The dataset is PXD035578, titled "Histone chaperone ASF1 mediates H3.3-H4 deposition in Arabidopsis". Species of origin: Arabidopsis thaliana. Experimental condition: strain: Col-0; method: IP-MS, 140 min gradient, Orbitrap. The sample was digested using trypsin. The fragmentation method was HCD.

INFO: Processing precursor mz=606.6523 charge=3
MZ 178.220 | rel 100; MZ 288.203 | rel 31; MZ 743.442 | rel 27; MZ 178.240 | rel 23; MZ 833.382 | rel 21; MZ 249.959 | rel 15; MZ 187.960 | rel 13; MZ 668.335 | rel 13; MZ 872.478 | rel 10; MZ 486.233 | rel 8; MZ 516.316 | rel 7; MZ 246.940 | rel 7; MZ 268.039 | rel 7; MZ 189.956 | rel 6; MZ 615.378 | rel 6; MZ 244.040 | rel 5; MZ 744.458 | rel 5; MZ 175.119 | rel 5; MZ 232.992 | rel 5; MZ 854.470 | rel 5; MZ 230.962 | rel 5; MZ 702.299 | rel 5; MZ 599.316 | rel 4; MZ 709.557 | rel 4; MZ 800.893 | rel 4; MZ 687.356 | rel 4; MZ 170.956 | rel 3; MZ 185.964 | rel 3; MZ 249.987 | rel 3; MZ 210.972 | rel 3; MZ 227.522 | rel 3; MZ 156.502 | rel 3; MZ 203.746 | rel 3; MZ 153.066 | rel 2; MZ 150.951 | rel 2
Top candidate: ERAEISM(ox)LEGAVLDIR (confidence 0.99)
Precursor mass error: -0.1 ppm | Backbone bonds with an ion: 9 of 15 | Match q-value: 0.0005 | Protein match: Glutathione S-transferase class-mu 26 kDa isozyme (P08515) | Species: Schistosoma japonicum
Peak labels: y2 at 288.20 | y7 at 743.44 | b7 at 833.38 | b6-H2O at 668.34 | y8 at 872.48 | b4 at 486.23 | y4 at 516.32 | y5 at 615.38 | y1 at 175.12 | y8-H2O at 854.47 | b5 at 599.32